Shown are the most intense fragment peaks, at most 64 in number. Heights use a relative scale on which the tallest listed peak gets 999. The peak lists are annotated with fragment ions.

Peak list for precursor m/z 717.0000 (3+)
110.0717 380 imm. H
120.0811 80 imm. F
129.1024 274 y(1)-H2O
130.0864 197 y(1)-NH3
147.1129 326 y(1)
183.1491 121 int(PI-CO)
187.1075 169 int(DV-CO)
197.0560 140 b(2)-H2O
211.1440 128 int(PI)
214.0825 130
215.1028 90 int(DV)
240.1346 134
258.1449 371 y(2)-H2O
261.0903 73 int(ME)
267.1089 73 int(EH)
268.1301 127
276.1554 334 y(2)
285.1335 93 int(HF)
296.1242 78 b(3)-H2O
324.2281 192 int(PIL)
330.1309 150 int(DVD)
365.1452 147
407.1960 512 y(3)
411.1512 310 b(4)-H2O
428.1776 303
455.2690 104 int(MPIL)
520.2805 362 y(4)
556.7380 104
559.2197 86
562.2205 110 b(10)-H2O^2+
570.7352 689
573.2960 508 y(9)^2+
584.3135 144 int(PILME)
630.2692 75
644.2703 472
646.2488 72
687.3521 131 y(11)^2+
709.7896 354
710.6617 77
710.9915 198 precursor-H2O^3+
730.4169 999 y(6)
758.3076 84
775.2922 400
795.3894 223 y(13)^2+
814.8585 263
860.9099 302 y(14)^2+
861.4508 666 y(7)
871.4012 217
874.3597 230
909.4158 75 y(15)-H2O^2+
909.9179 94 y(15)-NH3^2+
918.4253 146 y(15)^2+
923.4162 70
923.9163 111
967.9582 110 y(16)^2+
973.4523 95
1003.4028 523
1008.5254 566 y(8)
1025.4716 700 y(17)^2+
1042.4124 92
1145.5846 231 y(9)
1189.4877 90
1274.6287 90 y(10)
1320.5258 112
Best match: (ac)-GDVDMSEVEHFMPILMEK, fairly confident
PTMs: acetylation on the N-terminus; Elemental formula: C93H145N21O31S3; Explained intensity: 66%; Cleavages seen: 15 of 17; Protein match: AP-1 complex subunit mu-1 (AP1M1, Q9BXS5); Residues whose order the peaks leave open: S6-E7, P13-I14

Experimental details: organism=Homo sapiens. Digestion was done with trypsin. Fragment ions were generated by HCD.